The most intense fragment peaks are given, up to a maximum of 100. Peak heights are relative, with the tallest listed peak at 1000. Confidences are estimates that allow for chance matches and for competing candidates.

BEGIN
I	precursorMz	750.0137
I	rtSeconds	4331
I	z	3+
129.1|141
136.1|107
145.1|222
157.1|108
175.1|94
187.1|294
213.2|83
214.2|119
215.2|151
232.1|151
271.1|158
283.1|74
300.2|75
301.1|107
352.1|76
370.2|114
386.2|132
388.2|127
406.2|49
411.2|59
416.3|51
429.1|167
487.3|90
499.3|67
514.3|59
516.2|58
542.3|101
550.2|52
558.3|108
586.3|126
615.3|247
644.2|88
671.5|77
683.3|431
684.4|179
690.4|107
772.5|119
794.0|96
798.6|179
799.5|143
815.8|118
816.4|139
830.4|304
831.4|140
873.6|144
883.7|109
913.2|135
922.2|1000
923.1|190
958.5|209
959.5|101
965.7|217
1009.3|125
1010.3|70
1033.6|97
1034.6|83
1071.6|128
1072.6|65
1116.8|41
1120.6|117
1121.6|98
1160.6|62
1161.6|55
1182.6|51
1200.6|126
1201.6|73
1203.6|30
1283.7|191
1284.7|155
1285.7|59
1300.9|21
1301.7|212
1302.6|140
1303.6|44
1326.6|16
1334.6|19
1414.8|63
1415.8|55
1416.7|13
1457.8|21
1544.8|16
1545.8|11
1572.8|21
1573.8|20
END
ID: SGSSSPDSEITELKFPSIN(deam)HD, probability 99%
Mods: deamidation on N19; Elemental formula: C95H146N24O39; Calculated monoisotopic mass: 2247.0179 Da; Precursor error: +0.6 ppm; Explained intensity: 57%; Bond coverage: 18 of 20; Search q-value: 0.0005; Source protein: CTP synthase 1 (CTPS1, P17812); Species: Homo sapiens; Order taken from the database: S1-G2, H20-D21
Ions assigned:
y(2)++: 136.1
b(2): 145.1
b(3)-H2O: 214.2
b(3): 232.1
y(2): 271.1
b(4)-H2O: 301.1
y(3): 386.2
b(5)-H2O: 388.2
b(5): 406.2
y(4): 499.3
y(5): 586.3
y(16)+++: 615.3
y(17)+++: 644.2
y(6): 683.3
y(6) iso1: 684.4
y(13)++: 772.5
y(14)++: 815.8
y(7): 830.4
y(7) iso1: 831.4
y(15)++: 873.6
y(16)++: 922.2
y(8): 958.5
y(8) iso1: 959.5
y(17)++: 965.7
y(18)++: 1009.3
y(9): 1071.6
y(9) iso1: 1072.6
y(10)-H2O: 1182.6
y(10): 1200.6
y(10) iso1: 1201.6
y(11): 1301.7
y(11) iso1: 1302.6
y(12): 1414.8
y(12) iso1: 1415.8

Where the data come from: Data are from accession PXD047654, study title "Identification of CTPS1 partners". Sample species: Homo sapiens. The study asks which proteins associate with the CTP synthetase CTPS1. GFP-tagged CTPS1 or GFP alone was stably expressed in CTPS1-knockout HEK293T cells and pulled down with anti-GFP beads for interactor identification by LC-MS/MS, with four independent samples per bait. Conditions of this sample: strain: HEK293T; material: cells; extract: GFP-Trap immunoprecipitate, on-bead tryptic digest. The protein sample was treated with trypsin for digestion. Data were collected with HCD fragmentation on Orbitrap Fusion. Expect fragment mass errors of up to 0.5 m/z.